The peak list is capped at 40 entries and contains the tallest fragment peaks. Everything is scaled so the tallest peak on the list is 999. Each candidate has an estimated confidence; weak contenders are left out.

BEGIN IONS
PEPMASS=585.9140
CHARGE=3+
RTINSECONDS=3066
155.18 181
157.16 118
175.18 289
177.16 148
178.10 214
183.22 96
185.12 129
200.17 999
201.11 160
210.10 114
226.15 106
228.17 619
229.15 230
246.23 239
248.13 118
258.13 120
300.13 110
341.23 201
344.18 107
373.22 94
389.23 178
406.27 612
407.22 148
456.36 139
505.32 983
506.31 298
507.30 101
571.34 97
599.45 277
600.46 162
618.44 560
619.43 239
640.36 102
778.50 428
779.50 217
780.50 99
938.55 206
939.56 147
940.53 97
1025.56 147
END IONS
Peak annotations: 175.18 y1 +R, 246.23 y2 +A, 406.27 y3 +C[+57.0215], 505.32 y4 +V, 618.44 y5 +L, 778.50 y6 +C[+57.0215], 938.55 y7 +C[+57.0215], 1025.56 y8 +S, 228.17 b2 +[+57.0215]-AV, 341.23 b3 +L, 456.36 b4 +D, 571.34 b5 +D, 157.16 y1-H2O, 389.23 y3-NH3, 210.10 b2-H2O, 200.17 a2, 407.22 y3+i, 506.31 y4+i, 619.43 y5+i, 779.50 y6+i, 939.56 y7+i
Candidate peptides:
1. [+57.0215]-AVLDDC[+57.0215]SC[+57.0215]C[+57.0215]LVC[+57.0215]AR: 75%
2. none of these: 25%
Observed mass: 1754.720 Da

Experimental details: The protein sample was treated with trypsin for digestion. MS2 fragmentation method: HCD. Fragment m/z values are accurate only to about 0.5.